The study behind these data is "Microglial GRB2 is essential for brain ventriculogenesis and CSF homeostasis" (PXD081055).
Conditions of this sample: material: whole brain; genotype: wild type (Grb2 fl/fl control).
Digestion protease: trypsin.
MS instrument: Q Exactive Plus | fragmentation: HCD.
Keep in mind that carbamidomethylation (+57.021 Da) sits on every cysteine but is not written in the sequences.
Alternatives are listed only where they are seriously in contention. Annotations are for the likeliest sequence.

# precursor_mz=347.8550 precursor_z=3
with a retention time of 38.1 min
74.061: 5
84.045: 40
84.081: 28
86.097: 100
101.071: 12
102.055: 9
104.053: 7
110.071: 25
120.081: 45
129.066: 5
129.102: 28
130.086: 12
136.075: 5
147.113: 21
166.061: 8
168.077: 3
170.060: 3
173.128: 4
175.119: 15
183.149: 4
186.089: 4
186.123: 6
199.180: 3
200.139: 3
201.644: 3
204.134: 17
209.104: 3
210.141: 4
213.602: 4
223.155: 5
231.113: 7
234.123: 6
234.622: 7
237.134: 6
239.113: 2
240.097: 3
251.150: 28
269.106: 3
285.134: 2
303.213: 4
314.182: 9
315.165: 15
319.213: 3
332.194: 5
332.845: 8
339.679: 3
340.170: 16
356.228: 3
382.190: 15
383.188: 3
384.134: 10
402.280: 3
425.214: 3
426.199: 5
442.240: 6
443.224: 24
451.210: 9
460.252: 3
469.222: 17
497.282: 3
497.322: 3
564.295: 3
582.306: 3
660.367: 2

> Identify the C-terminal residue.
The residue is lysine (K).

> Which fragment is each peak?
74.06 → y1++
84.05 → imm Q-NH3
84.08 → imm K-NH3
86.10 → imm L/I
101.07 → imm Q
104.05 → imm M
110.07 → imm H
129.10 → y1-H2O
130.09 → y1-NH3
147.11 → y1
186.09 → internal-QG
186.12 → y2-H2O
204.13 → y2
223.16 → a2
251.15 → b2
269.11 → internal-HM
314.18 → y3-H2O
315.17 → y3-NH3
332.19 → y3
382.19 → b3
442.24 → y4-H2O
443.22 → y4-NH3
451.21 → b4-H2O
460.25 → y4
469.22 → b4
564.30 → b5-H2O
582.31 → b5
660.37 → y6

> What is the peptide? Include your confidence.
1. LHMSLQQGK	confident, 99%

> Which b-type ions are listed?
b2, b3, b4 and b5.

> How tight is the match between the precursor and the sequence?
The m/z should be 347.8552 in theory, so the error is -0.5 ppm.

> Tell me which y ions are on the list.
y1, y2, y3, y4 and y6.

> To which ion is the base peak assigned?
The annotation at m/z 86.097 is imm L/I, which stands for the immonium ion of leucine or isoleucine.